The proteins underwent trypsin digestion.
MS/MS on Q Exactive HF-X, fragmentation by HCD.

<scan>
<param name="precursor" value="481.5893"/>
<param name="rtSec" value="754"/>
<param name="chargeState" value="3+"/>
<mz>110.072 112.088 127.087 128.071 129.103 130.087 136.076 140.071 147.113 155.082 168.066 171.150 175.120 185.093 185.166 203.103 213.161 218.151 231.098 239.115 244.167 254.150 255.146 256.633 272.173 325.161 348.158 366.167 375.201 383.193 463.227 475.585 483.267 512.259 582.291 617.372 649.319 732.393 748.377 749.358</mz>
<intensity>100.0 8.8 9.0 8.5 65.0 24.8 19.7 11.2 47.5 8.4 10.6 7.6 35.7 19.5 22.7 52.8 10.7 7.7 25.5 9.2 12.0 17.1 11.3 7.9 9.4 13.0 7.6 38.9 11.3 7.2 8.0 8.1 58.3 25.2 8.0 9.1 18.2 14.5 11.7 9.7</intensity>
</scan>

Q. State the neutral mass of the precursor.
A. It comes to 1441.746 Da, via (m/z − 1.00728) × 3.

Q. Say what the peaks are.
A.
175.120 y1
375.201 y3
512.259 y4
256.633 y4(2+)
649.319 y5
325.161 y5(2+)
748.377 y6
239.115 b2
582.291 b5
475.585 parent-H2O(3+)
110.072 immonium H
112.088 immonium R-NH3

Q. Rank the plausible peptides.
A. HTTEILVHHAER [secure, 99%]

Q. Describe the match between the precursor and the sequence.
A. By calculation the m/z is 481.5881, which means an error of +2.4 ppm.

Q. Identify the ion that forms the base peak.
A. m/z 110.072 = immonium H; the immonium ion of histidine.